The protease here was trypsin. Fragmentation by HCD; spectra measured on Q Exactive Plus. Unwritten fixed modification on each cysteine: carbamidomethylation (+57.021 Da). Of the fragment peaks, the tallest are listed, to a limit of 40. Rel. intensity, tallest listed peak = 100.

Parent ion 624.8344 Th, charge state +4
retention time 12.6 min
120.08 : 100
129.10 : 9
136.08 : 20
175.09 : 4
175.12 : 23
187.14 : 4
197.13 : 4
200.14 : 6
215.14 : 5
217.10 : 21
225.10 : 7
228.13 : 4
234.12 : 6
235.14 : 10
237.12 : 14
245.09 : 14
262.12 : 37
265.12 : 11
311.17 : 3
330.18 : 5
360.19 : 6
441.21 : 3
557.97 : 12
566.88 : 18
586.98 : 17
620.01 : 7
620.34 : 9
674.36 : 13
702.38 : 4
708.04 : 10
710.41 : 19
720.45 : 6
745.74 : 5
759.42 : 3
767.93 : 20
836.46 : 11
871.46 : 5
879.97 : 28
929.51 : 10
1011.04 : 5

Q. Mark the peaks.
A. 175.12 = y1 | 720.45 = y6 | 566.88 = y9++ | 710.41 = y12++ | 767.93 = y13++ | 836.46 = y14++ | 557.97 = y14+++ | 879.97 = y15++ | 586.98 = y15+++ | 929.51 = y16++ | 620.01 = y16+++ | 1011.04 = y17++ | 674.36 = y17+++ | 708.04 = y18+++ | 745.74 = y19+++ | 262.12 = b2 | 759.42 = y13-NH3++ | 871.46 = y15-NH3++ | 245.09 = b2-NH3 | 234.12 = a2 | 187.14 = internal-LT-CO | 197.13 = internal-PV | 200.14 = internal-NL-CO | 215.14 = internal-LT | 225.10 = internal-SH | 228.13 = internal-NL | 237.12 = internal-TY-CO | 265.12 = internal-TY | 120.08 = imm F | 136.08 = imm Y | 620.34 = y16+++ 13C

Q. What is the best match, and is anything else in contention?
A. FNLTYVSHDGDDKKRPVIVHR (confidence 0.99)

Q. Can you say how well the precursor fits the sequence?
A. The calculated m/z comes out at 624.8331, for an error of +2.1 ppm.

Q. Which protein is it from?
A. Threonine--tRNA ligase 1, cytoplasmic (TARS1, P26639), residues 571 to 591.

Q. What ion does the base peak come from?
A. You are looking at imm F at m/z 120.08, which corresponds to the immonium ion of phenylalanine.